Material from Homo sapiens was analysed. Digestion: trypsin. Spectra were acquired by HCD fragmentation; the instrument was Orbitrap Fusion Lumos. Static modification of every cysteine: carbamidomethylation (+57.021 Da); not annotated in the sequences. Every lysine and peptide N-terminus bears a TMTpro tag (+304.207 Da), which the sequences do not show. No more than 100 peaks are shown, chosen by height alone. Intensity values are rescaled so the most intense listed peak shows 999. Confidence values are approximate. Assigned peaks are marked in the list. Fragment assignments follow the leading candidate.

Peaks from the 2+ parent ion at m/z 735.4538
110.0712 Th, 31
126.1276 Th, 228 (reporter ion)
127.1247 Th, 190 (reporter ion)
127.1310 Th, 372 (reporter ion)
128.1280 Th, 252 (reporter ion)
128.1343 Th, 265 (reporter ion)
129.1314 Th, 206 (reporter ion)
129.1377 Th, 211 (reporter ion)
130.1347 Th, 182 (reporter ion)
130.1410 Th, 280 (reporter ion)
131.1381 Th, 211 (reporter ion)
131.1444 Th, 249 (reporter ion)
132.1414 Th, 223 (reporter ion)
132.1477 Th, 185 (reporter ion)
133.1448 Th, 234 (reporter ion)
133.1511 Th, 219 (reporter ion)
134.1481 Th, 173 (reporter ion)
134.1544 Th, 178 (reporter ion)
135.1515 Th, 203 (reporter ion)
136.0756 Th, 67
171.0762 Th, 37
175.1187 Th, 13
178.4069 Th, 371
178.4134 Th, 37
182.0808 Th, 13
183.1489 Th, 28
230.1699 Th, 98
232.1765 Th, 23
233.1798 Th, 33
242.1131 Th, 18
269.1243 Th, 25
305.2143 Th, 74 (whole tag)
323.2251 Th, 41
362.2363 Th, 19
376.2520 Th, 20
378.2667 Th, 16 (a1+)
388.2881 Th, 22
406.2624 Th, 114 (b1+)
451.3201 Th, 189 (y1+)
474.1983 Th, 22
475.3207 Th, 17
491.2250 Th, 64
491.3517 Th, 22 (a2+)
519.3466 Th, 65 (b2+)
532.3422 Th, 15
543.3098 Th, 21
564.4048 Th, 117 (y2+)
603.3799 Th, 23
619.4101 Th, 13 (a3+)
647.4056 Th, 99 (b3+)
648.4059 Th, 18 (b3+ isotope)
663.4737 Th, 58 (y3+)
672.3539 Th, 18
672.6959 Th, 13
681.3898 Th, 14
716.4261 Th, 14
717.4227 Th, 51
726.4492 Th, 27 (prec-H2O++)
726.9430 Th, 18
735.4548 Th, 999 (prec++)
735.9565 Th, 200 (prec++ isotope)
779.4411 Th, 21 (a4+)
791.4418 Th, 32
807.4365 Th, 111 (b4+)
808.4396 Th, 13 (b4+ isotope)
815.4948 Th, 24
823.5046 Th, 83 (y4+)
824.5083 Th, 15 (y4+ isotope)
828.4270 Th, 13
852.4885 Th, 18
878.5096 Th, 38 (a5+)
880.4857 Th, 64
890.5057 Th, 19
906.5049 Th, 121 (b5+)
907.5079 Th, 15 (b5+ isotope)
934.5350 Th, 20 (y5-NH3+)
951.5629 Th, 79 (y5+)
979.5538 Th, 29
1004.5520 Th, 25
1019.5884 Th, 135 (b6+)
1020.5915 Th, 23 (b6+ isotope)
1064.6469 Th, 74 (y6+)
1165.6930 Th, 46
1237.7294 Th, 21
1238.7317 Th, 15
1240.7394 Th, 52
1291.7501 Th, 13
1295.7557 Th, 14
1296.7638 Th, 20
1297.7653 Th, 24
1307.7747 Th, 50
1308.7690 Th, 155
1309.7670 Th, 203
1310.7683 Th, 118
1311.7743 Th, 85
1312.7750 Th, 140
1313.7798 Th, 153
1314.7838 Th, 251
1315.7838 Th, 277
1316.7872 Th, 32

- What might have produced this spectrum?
  1. TLQCVLK - very high

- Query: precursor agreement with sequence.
  Calc. m/z 735.4539, error -0.1 ppm.

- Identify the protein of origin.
  D-aminoacyl-tRNA deacylase 1 (DTD1, Q8TEA8), residues 81 to 87.